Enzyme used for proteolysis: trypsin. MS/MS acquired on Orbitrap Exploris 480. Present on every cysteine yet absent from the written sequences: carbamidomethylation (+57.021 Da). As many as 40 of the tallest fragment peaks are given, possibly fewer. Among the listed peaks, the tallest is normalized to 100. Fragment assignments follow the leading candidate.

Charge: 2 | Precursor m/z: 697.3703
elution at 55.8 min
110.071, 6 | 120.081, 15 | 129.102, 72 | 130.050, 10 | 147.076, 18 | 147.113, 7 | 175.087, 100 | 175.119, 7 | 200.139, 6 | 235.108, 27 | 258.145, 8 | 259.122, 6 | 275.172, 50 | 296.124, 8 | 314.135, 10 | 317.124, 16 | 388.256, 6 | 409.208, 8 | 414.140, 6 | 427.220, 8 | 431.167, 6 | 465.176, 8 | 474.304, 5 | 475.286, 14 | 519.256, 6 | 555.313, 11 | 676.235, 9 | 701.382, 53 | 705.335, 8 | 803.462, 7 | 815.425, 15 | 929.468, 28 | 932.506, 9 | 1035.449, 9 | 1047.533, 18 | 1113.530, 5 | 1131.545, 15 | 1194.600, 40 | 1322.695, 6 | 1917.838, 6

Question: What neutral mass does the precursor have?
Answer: 1392.726 Da. Working: subtract the proton mass 1.00728 from the m/z, then multiply by 2.

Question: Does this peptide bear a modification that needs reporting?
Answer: No, nothing to report.

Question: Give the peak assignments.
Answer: 175.119 y1+ +R, 474.304 y4+ +LSV, 803.462 y7+ +TID, 932.506 y8+ +E, 1047.533 y9+ +D, 1194.600 y10+ +F, 1322.695 y11+ +K, 200.139 b2+ +AK, 120.081 imm F

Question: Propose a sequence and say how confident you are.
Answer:
- AKFDETIDLSVR, 99%

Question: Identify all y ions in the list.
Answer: y1, y4, y7, y8, y9, y10 and y11.

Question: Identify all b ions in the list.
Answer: b2.

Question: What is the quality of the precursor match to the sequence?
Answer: Referenced to the computed m/z of 697.3697, the error is +0.8 ppm.

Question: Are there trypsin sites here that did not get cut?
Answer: Missed cleavage count: 1; located after K2.